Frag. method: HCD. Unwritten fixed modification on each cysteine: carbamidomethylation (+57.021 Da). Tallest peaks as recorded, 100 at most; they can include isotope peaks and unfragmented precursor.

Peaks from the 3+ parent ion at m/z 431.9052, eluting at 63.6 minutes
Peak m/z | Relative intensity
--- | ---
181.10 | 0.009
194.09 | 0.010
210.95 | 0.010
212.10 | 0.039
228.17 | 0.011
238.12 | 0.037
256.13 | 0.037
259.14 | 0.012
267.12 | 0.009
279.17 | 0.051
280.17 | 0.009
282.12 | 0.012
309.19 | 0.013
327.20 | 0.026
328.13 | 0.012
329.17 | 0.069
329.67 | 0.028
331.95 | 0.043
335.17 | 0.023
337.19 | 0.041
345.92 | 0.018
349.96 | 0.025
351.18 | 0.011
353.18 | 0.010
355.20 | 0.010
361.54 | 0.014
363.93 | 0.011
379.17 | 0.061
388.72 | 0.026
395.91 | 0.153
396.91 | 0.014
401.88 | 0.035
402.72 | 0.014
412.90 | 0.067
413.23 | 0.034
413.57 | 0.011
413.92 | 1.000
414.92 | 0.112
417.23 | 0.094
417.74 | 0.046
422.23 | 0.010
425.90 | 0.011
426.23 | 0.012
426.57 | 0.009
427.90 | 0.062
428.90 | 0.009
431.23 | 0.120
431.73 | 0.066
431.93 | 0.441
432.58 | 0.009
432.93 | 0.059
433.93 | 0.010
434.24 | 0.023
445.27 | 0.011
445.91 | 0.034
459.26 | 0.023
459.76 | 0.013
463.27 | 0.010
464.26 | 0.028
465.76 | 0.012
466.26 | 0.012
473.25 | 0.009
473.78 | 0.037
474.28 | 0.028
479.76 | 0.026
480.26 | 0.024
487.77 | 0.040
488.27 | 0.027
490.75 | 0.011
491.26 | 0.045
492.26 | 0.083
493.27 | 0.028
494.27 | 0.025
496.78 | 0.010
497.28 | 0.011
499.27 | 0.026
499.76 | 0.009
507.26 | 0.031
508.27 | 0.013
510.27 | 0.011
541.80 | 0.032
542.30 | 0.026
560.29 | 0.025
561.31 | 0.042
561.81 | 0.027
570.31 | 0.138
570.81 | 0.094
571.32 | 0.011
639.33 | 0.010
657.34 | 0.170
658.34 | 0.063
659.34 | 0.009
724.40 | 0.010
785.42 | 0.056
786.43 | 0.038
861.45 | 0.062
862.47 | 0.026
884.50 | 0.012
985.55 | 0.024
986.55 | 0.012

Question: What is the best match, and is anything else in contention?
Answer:
1) GPGPTVKPSGHLF - very high, 99%

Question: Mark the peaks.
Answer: 194.09: b3-18 | 212.10: b3 | 238.12: int. GPT-18 | 256.13: int. GPT | 279.17: y2 | 282.12: int. SGH | 329.17: y6^2 | 329.67: y6^2+i | 353.18: int. PGPT | 355.20: int. GPTV | 361.54: y10^3 | 379.17: int. PSGH | 402.72: b9-17^2 | 412.90: y12^3 | 413.23: y12^3+i | 413.57: y12^3+2i | 425.90: prec-18^3 | 426.23: prec-17^3 | 426.57: prec-17^3+i | 434.24: y8-17^2 | 473.25: y4 | 491.26: b6-18 | 492.26: int. PSGHL | 493.27: y9^2 | 499.27: b11-18^2 | 499.76: b11-18^2+i | 541.80: y10^2 | 542.30: y10^2+i | 560.29: y5 | 561.31: y11-18^2 | 561.81: y11-18^2+i | 570.31: y11^2 | 570.81: y11^2+i | 571.32: y11^2+2i | 639.33: y6-18 | 657.34: y6 | 658.34: y6+i | 659.34: y6+2i | 785.42: y7 | 786.43: y7+i | 861.45: b10-17 | 884.50: y8 | 985.55: y9 | 986.55: y9+i